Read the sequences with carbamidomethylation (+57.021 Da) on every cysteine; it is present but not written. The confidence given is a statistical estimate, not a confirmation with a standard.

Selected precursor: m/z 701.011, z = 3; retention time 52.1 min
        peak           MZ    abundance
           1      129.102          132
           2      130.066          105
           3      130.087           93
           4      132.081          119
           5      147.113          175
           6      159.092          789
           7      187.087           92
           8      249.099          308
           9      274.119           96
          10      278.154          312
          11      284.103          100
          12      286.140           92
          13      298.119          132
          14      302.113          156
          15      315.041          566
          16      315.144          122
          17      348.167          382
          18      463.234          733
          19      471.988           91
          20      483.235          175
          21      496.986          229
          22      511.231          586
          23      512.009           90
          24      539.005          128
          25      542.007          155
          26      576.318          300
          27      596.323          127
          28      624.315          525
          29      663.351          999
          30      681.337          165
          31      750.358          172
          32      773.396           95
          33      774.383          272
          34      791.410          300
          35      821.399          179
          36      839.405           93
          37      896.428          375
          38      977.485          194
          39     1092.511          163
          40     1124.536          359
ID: [Gln->pyro-Glu]-QHVYIGSAGLDWQSLGQMK
Match probability: 99%
Modifications: cyclisation to pyroglutamate on the N-terminus; Formula: C94H141N25O28S; Intensity explained: 82%; Species: Homo sapiens; Precursor neutral mass: 2100.011 Da; Residues the ladder does not order: Q1-H2, S7-A8, G16-Q17
Interpreted peaks:
129.102	y1-H2O
130.087	y1-NH3
147.113	y1
159.092	imm. W
249.099	b2
274.119	int. DW-CO
278.154	y2
286.140	int. GLD
302.113	int. DW
315.144	int. WQ
348.167	b3
463.234	y4
483.235	a4
511.231	b4
576.318	y5
596.323	a5
624.315	b5
663.351	y6
681.337	b6
750.358	b7-H2O
773.396	y7-H2O
774.383	y7-NH3
791.410	y7
821.399	b8-H2O
839.405	b8
896.428	b9
977.485	y8
1092.511	y9
1124.536	b11

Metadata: Sample source (organism): Homo sapiens. Protease: trypsin. Spectra were acquired by HCD fragmentation.